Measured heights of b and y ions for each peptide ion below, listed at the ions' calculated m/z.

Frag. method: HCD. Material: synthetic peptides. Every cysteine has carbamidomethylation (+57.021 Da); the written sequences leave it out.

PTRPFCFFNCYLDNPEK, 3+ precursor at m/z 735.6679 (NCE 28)
147.113 (I=18) y1
199.108 (I=6) b2
276.155 (I=3) y2
355.209 (I=27) b3
373.208 (I=51) y3
380.184 (I=51) b6^2+
439.716 (I=37) y7^2+
453.718 (I=55) b7^2+
487.251 (I=36) y4
519.732 (I=12) y8^2+
527.252 (I=50) b8^2+
576.753 (I=10) y9^2+
584.274 (I=49) b9^2+
599.330 (I=12) b5
602.278 (I=62) y5
664.289 (I=43) b10^2+
715.362 (I=98) y6
723.822 (I=13) y11^2+
745.821 (I=14) b11^2+
759.361 (I=30) b6
859.876 (I=9) b13^2+
878.425 (I=100) y7
906.429 (I=61) b7
925.897 (I=6) y14^2+
1003.948 (I=7) y15^2+
1038.456 (I=61) y8
1053.497 (I=33) b8
1152.499 (I=66) y9
1167.540 (I=18) b9
1299.567 (I=15) y10
1327.571 (I=4) b10

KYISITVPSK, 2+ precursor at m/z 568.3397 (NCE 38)
147.113 (I=14) y1
234.145 (I=22) y2
292.166 (I=7) b2
331.198 (I=100) y3
405.250 (I=7) b3
430.266 (I=8) y4
492.282 (I=3) b4
531.314 (I=5) y5
605.366 (I=4) b5
644.398 (I=3) y6
706.413 (I=3) b6
731.430 (I=10) y7
805.482 (I=3) b7
844.514 (I=6) y8
1007.577 (I=3) y9

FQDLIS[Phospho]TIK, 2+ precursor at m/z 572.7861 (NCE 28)
147.113 (I=11) y1
260.197 (I=4) y2
276.134 (I=93) b2
361.245 (I=5) y3
391.161 (I=36) b3
499.252 (I=7) y8^2+
504.245 (I=9) b4
528.243 (I=23) y4
617.329 (I=3) b5
641.327 (I=9) y5
754.411 (I=17) y6
869.438 (I=100) y7
997.497 (I=2) y8

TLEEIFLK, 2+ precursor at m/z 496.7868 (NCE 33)
147.113 (I=16) y1
215.139 (I=34) b2
260.197 (I=22) y2
344.182 (I=3) b3
407.265 (I=30) y3
446.263 (I=7) y7^2+
473.224 (I=4) b4
520.349 (I=17) y4
586.308 (I=2) b5
649.392 (I=23) y5
778.435 (I=100) y6
891.519 (I=12) y7

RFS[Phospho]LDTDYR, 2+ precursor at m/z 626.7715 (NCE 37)
175.119 (I=13) y1
304.177 (I=6) b2
338.182 (I=100) y2
554.257 (I=8) y4
669.284 (I=2) y5
782.368 (I=4) y6
915.361 (I=1) b7

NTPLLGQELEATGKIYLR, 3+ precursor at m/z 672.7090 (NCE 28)
175.119 (I=4) y1
216.098 (I=17) b2
451.266 (I=3) y3
461.279 (I=3) y8^2+
564.350 (I=4) y4
582.343 (I=3) y10^2+
646.864 (I=3) y11^2+
710.893 (I=4) y12^2+
739.404 (I=39) y13^2+
749.467 (I=5) y6
795.946 (I=43) y14^2+
850.515 (I=5) y7
852.488 (I=16) y15^2+
901.015 (I=100) y16^2+
921.552 (I=7) y8
1050.594 (I=6) y9
1163.678 (I=3) y10
1292.721 (I=2) y11
1477.801 (I=2) y13

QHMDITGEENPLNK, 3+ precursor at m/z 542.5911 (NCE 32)
147.113 (I=32) y1
236.150 (I=5) y4^2+
261.156 (I=68) y2
266.125 (I=22) b2
374.240 (I=8) y3
397.165 (I=9) b3
471.293 (I=100) y4
512.192 (I=40) b4
585.336 (I=48) y5
625.276 (I=57) b5
714.378 (I=50) y6
726.324 (I=16) b6
783.345 (I=9) b7
843.421 (I=20) y7
900.442 (I=61) y8
912.388 (I=10) b8

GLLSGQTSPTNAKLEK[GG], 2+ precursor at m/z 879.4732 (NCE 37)
171.113 (I=64) b2
261.156 (I=80) y1
284.197 (I=49) b3
371.229 (I=31) b4
390.198 (I=26) y2
503.282 (I=30) y3
556.309 (I=9) b6
631.377 (I=80) y4
657.357 (I=9) b7
702.414 (I=51) y5
816.457 (I=26) y6
841.441 (I=19) b9
917.505 (I=11) y7
942.489 (I=13) b10
1014.558 (I=100) y8
1101.590 (I=39) y9
1127.569 (I=8) b12
1202.638 (I=30) y10
1387.718 (I=12) y12
1474.750 (I=16) y13

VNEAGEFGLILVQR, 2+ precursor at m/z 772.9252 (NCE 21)
175.119 (I=15) y1
214.119 (I=38) b2
303.178 (I=47) y2
343.161 (I=45) b3
402.246 (I=47) y3
414.198 (I=40) b4
471.220 (I=8) b5
515.330 (I=79) y4
600.262 (I=32) b6
601.848 (I=2) y11^2+
628.414 (I=46) y5
666.370 (I=23) y12^2+
723.391 (I=13) y13^2+
741.498 (I=18) y6
747.331 (I=27) b7
798.520 (I=100) y7
804.352 (I=7) b8
917.436 (I=19) b9
945.588 (I=85) y8
1030.520 (I=28) b10
1074.631 (I=23) y9
1131.652 (I=79) y10
1143.604 (I=18) b11
1202.689 (I=46) y11
1242.673 (I=12) b12
1331.732 (I=20) y12
1370.731 (I=3) b13

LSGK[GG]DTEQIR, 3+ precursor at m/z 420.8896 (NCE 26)
175.119 (I=21) y1
201.123 (I=25) b2
288.203 (I=24) y2
308.158 (I=4) b5^2+
323.680 (I=6) y5^2+
358.682 (I=3) b6^2+
416.262 (I=60) y3
500.283 (I=4) b4
502.262 (I=32) y7^2+
530.773 (I=47) y8^2+
545.304 (I=37) y4
574.289 (I=100) y9^2+
615.310 (I=4) b5
646.352 (I=29) y5
716.357 (I=4) b6
761.379 (I=65) y6